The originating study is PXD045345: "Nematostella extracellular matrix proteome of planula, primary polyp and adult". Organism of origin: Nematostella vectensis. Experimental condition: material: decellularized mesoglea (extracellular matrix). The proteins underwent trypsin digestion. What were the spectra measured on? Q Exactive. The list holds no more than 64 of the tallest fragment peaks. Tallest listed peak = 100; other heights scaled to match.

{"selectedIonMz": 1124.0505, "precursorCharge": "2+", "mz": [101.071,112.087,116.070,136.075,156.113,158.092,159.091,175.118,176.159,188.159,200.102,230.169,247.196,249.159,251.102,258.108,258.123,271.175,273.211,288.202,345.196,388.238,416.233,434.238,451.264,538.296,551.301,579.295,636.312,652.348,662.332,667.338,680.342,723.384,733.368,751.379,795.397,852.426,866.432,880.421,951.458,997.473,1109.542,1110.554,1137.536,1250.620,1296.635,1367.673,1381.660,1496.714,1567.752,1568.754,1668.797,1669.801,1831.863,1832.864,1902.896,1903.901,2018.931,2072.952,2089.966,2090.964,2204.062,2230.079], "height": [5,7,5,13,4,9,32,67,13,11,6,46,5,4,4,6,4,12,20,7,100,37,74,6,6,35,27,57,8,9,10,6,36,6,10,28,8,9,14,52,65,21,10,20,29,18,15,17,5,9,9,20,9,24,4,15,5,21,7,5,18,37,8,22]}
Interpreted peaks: {"y1 +R": 175.12, "y2 +L": 288.20, "y3 +Y": 451.26, "y4 +S": 538.30, "y5 +E": 667.34, "y6 +Q": 795.40, "y7 +A": 866.43, "y8 +M": 997.47, "y9 +I": 1110.55, "y10 +W": 1296.64, "y11 +A": 1367.67, "y12 +E": 1496.71, "y13 +A": 1567.75, "y14 +T": 1668.80, "y15 +Y": 1831.86, "y16 +A": 1902.90, "b1 +[TMT6plex]-D": 345.20, "b2 +A": 416.23, "b3 +Y": 579.30, "b4 +T": 680.34, "b5 +A": 751.38, "b6 +E": 880.42, "b7 +A": 951.46, "b8 +W": 1137.54, "b9 +I": 1250.62, "b10 +M": 1381.66, "y1-NH3": 158.09, "y2-NH3": 271.18, "y3-NH3": 434.24, "b4-H2O": 662.33, "b5-H2O": 733.37, "a2": 388.24, "a3": 551.30, "a4": 652.35, "a5": 723.38, "a6": 852.43, "a8": 1109.54, "internal AQ": 200.10, "internal SY": 251.10, "internal QE": 258.11, "internal AW": 258.12, "imm. Q": 101.07, "imm. R-NH3": 112.09, "imm. Y": 136.08, "imm. W": 159.09, "intact tag": 230.17}
Proposed peptides:
#1 [TMT6plex]-DAYTAEAWIMAQESYLR	very high, 99%
Formula: C98[13C]4H152N23[15N]O31S
Mass error: -0.7 ppm
From protein: Spectrin beta chain (NEMVEDRAFT_v1g165235, A7S1C0)